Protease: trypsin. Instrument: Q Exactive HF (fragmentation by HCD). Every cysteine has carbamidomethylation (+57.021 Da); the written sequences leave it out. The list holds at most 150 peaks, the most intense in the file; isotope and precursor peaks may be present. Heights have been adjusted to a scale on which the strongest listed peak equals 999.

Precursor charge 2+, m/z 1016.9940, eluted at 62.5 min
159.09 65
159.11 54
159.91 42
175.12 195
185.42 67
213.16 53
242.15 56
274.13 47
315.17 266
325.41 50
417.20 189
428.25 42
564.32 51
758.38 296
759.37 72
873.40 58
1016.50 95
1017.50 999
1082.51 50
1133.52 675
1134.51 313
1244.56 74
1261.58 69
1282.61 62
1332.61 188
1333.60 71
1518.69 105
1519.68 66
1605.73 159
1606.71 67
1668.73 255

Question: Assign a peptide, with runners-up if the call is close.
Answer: SVQLSWAQPYDGNSPLDR
Chance of being right: 99%
Lower-ranked matches: none close

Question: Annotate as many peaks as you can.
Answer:
1133.52: y10+
758.38: y7+
315.17: b3+
175.12: y1+
1332.61: b12+
1605.73: y14+
1518.69: y13+
1244.56: y11-NH3+
1261.58: y11+
159.09: imm(W)
873.40: y8+
242.15: int QL
159.11: a2+
428.25: b4+